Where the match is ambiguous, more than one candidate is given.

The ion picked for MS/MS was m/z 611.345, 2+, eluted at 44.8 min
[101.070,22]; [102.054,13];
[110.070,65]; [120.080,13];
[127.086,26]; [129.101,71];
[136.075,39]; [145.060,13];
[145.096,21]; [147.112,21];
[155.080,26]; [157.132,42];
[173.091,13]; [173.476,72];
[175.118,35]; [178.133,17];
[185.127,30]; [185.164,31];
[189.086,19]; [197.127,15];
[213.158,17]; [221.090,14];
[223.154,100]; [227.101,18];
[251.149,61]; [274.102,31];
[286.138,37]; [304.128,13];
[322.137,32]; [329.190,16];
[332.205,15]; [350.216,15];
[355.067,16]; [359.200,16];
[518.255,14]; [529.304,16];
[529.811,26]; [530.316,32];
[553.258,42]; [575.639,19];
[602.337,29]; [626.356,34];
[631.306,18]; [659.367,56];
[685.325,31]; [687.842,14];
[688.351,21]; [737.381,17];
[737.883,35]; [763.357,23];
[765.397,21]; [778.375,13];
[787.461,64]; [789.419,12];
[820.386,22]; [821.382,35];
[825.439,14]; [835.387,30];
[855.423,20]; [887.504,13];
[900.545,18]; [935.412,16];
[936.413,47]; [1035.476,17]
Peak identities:
m/z 175.118: y1
m/z 659.367: y5
m/z 787.461: y6
m/z 900.545: y7
m/z 529.811: y9++
m/z 221.090: b2
m/z 322.137: b3
m/z 304.128: b3-H2O
m/z 602.337: parent-H2O++
m/z 102.054: E immonium
m/z 136.075: Y immonium
m/z 530.316: y9++ 13C
Leading candidate: YGTLKEEILR
Confidence in the match: 99%
Other candidates: none
Modifications: none | Elemental formula: C55H92N14O17 | Calculated mass: 1220.6765 Da | Measured neutral mass: 1220.675 Da | Stretches of unproven order: E6-L9

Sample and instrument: The sample derives from Labeo rohita. The sample: material: intestine tissue; treatment: vehicle (PBS injection); time: 48 hours post infection. Digestion enzyme: trypsin. Note that the data were acquired on Orbitrap Fusion with HCD fragmentation.